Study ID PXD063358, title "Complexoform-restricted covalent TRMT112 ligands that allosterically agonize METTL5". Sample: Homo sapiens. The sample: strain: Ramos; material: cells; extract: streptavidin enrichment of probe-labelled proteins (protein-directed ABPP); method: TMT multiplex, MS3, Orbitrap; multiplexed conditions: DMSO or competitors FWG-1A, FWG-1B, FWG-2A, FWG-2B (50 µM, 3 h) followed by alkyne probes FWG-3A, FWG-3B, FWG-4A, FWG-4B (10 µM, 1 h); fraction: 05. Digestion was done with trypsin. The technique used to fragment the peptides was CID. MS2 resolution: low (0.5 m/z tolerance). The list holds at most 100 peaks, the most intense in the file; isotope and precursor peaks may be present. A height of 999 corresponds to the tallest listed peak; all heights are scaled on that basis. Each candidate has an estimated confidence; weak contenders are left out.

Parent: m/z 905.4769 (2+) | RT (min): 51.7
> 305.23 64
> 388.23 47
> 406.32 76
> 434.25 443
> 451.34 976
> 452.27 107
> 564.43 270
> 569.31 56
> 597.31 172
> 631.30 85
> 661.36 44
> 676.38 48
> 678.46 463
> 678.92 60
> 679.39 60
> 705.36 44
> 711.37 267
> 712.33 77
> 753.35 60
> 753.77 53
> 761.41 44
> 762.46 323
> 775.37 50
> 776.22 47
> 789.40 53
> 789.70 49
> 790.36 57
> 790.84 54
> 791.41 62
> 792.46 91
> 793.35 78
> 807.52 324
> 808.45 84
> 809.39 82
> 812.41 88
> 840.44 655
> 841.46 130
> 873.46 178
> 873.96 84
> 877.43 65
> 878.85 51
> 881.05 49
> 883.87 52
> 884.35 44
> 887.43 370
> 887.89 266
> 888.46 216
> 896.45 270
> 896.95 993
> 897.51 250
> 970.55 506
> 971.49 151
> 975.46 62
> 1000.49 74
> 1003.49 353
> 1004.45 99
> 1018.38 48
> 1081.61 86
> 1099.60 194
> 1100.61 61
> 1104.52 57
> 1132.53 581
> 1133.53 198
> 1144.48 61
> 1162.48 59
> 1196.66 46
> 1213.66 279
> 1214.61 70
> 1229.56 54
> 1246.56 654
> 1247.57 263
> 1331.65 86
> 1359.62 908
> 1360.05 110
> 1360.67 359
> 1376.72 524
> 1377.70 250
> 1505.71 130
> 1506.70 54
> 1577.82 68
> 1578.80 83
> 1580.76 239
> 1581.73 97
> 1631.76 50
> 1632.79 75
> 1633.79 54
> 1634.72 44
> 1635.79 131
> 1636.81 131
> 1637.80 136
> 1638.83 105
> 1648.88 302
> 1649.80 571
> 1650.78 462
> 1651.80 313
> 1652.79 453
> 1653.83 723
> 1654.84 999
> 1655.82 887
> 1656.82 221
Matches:
  [TMTpro]-EYNEYENIK[TMTpro], confident
Molecular formula: C69[13C]14H126N14[15N]4O26
Precursor error: -2.7 ppm
Share of listed intensity explained: 51%
Cleavages seen: 8 of 8
Protein: Zinc finger protein Aiolos (IKZF3, Q9UKT9)
Location: 92-100
What each peak is: 896.95 -> parent-H2O²⁺; 451.34 -> y1; 1359.62 -> b8; 840.44 -> b4; 1246.56 -> b7; 1132.53 -> b6; 1376.72 -> y8; 970.55 -> y5; 678.46 -> y3; 434.25 -> b1; 1003.49 -> b5; 807.52 -> y4; 1213.66 -> y7; 564.43 -> y2; 711.37 -> b3; 1247.57 -> b7 isotope; 1377.70 -> y8 isotope; 1133.53 -> b6 isotope; 1099.60 -> y6; 597.31 -> b2; 971.49 -> y5 isotope; 841.46 -> b4 isotope; 452.27 -> y1 isotope; 1004.45 -> b5 isotope; 812.41 -> a4; 1081.61 -> y6-H2O; 1331.65 -> a8; 808.45 -> y4 isotope; 712.33 -> b3 isotope; 406.32 -> a1; 1214.61 -> y7 isotope; 975.46 -> a5; 1100.61 -> y6 isotope; 1104.52 -> a6; 569.31 -> a2; 1229.56 -> b7-NH3; 1196.66 -> y7-NH3; 661.36 -> y3-NH3